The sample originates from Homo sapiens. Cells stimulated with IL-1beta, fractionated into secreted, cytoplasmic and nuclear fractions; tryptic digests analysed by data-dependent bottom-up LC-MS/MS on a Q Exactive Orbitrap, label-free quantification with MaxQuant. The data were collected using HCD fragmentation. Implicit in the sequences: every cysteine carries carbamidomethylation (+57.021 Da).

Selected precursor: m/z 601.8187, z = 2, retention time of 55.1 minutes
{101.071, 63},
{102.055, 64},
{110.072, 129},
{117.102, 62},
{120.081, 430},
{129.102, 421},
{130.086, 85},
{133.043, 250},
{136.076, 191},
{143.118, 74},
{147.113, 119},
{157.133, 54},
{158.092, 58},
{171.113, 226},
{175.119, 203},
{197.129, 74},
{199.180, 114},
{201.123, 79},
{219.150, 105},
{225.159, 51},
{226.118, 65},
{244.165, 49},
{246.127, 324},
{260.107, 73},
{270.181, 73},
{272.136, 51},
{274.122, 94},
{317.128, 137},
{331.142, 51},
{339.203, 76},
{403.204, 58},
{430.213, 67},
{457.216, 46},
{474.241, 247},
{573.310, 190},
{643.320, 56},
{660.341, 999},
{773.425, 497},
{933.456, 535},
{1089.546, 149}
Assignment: LGVCISVANNR
Confidence: 50%
Other candidates: IGVCISVANNR (prob. 50%)
Mass alone cannot separate the I and L versions.
Observed mass: 1201.623 Da
Identified fragments for the first candidate:
660.341,y6
933.456,y8
773.425,y7
246.127,internal CI-CO
133.043,C(cam) immonium
474.241,y4
171.113,b2
175.119,y1
573.310,y5
1089.546,y10
317.128,internal GVC
274.122,internal CI
201.123,internal IS
143.118,a2
270.181,b3
260.107,internal VC
430.213,b4
403.204,y3
158.092,y1-NH3
643.320,y6-NH3
272.136,y2-NH3
457.216,y4-NH3